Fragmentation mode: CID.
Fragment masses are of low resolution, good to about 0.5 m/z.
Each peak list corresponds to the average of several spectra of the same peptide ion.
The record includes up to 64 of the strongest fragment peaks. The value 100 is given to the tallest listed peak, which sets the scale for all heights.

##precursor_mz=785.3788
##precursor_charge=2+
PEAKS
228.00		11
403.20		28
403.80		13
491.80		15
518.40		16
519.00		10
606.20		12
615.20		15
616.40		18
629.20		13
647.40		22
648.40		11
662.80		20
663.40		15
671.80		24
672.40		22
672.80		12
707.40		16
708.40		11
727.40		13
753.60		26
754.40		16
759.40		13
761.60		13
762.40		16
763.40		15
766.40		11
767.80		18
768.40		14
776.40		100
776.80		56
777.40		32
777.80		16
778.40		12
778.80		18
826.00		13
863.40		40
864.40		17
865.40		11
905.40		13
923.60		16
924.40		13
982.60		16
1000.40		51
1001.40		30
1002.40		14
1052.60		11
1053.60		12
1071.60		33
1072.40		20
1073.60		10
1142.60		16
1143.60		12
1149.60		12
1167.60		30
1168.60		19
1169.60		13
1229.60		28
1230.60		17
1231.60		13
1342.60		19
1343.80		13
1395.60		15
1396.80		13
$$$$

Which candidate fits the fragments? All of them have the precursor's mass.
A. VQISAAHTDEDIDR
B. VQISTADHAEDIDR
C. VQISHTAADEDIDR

A, sequence VQISAAHTDEDIDR.

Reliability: confident
Assigned peaks: y3 403.20; y4 518.40; y5 647.40; y5 isotope 648.40; b7 707.40; y6 762.40; p-H2O++ 776.40; y7 863.40; y7 isotope 864.40; b9 923.60; y8 1000.40; y8 isotope 1001.40; b10 1052.60; y9 1071.60; y9 isotope 1072.40; y10 1142.60; y10 isotope 1143.60; b11-H2O 1149.60; b11 1167.60; b11 isotope 1168.60; y11 1229.60; y11 isotope 1230.60; y12 1342.60; b13 1395.60